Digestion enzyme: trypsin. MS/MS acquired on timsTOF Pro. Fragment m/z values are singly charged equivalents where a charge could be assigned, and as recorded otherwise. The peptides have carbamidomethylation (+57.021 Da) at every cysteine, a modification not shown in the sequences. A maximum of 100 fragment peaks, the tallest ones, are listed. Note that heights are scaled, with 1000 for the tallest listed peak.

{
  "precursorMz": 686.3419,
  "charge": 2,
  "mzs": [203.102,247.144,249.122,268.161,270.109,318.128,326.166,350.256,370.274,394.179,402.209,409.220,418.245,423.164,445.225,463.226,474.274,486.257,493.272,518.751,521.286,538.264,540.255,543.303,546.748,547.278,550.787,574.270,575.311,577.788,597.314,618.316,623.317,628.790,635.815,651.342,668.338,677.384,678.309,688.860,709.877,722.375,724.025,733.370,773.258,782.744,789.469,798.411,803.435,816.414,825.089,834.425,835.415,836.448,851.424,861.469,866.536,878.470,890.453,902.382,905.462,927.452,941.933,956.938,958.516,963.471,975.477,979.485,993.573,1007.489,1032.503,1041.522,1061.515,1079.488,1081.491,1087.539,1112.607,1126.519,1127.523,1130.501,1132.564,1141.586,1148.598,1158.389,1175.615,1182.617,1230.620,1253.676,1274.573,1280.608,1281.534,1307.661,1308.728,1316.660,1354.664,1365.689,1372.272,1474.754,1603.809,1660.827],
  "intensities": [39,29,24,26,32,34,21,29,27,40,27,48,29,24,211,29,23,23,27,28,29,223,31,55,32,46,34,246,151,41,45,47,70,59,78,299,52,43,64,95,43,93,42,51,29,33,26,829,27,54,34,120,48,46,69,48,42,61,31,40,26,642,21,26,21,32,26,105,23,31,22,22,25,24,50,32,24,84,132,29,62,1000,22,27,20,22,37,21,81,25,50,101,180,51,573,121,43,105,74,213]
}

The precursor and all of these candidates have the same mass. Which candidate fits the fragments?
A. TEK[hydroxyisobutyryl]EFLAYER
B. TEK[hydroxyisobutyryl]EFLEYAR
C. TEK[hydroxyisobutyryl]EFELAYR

B, sequence TEK[hydroxyisobutyryl]EFLEYAR.

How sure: strong
Ions assigned:
- y8+, 1141.586
- y6+, 798.411
- y7+, 927.452
- y5+, 651.342
- b4+, 574.270
- y4+, 538.264
- b3+, 445.225
- b6+, 834.425
- b8+, 1126.519
- y9++, 635.815
- b6-H2O+, 816.414
- y3+, 409.220
- a2+, 203.102
- b7+, 963.471